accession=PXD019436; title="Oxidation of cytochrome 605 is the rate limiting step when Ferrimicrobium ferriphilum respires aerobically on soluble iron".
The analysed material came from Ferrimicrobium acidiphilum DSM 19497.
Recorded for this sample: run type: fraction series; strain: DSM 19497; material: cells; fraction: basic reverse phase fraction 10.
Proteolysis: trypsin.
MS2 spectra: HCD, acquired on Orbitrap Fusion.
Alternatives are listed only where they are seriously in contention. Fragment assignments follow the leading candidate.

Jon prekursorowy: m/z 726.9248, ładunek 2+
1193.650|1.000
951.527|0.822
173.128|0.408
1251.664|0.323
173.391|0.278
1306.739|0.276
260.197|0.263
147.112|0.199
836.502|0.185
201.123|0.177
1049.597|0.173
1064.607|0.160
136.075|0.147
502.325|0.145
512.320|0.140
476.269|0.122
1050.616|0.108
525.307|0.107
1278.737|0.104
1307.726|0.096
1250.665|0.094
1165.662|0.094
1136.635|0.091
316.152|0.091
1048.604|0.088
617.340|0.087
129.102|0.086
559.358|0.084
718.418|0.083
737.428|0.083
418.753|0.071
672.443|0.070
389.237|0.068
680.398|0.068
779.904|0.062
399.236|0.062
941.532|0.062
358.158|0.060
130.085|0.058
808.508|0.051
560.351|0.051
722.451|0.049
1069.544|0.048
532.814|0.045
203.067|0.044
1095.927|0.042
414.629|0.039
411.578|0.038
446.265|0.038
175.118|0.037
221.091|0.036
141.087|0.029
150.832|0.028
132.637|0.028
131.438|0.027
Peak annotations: 1193.650 = b11; 951.527 = b9; 1306.739 = b12; 260.197 = y2; 147.112 = y1; 836.502 = b8; 1064.607 = b10; 502.325 = y4; 512.320 = b4; 476.269 = b9^2+; 1278.737 = y12-H2O; 1165.662 = y11-H2O; 617.340 = y5; 129.102 = y1-H2O; 718.418 = parent-NH3^2+; 737.428 = b7; 418.753 = b8^2+; 389.237 = y3; 680.398 = b6; 399.236 = b3; 941.532 = y9; 130.085 = y1-NH3; 808.508 = a8; 532.814 = b10^2+
Proposed peptide: RLELPAGVDIEIK [secure, 99%]
Modifications: none
Elemental formula: C65H113N17O20
Precursor mass error: +0.2 ppm
Cleavages seen: 9 of 12
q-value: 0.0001
Protein: Small ribosomal subunit protein uS10 (rpsJ, A0A0D8FX42)
Measured neutral mass: 1451.835 Da
Order taken from the database: R1-E3, P5-A6